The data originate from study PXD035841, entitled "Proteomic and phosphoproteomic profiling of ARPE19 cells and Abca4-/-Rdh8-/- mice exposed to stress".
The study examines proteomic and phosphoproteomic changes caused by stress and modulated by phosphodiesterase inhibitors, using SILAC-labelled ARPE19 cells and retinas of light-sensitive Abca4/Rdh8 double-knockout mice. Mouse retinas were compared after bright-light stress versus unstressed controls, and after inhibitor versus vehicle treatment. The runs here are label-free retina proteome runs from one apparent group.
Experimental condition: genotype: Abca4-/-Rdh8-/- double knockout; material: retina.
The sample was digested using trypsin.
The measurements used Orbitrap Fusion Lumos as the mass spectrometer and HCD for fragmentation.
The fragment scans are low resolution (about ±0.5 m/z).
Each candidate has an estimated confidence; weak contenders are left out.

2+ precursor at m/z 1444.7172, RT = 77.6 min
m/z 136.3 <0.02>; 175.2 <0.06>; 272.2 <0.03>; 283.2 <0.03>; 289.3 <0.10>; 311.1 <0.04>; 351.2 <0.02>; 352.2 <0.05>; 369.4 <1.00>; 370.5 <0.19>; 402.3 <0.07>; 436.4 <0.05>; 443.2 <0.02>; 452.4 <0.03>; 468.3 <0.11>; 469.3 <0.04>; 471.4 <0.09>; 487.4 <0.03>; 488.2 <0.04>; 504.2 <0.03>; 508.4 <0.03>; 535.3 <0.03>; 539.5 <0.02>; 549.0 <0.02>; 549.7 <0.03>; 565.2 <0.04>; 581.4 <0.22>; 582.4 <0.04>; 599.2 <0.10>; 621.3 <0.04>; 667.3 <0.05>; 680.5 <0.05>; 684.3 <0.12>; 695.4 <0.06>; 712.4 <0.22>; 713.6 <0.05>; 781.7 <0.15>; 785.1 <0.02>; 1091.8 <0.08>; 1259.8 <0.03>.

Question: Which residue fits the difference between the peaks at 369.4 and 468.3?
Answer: It works out to 98.9, which fits valine (V) (residue mass 99.1).

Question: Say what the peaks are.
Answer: 175.2 = y1+; 272.2 = y2+; 369.4 = y3+; 468.3 = y4+; 680.5 = y6+; 781.7 = y7+; 1259.8 = y11+; 311.1 = b2+; 471.4 = b3+; 599.2 = b4+; 712.4 = b5+; 1091.8 = b8+; 351.2 = y3-H2O+; 352.2 = y3-NH3+; 695.4 = b5-NH3+; 283.2 = a2+; 443.2 = a3+; 684.3 = a5+; 581.4 = y5+ or b4-H2O+; 370.5 = y3+ isotope; 469.3 = y4+ isotope; 713.6 = b5+ isotope

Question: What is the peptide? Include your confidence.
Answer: YFC[Carbamidomethyl]QLYTDPPQESYTTITVLVPPR
Match confidence: high, 99%

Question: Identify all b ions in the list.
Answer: b2, b3, b4, b5 and b8.

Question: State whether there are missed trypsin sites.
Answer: None present.

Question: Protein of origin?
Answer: Cell adhesion molecule 1 (CADM1, Q9BY67, Homo sapiens), residues 122 to 145; it is shared, with other genes numbering 1.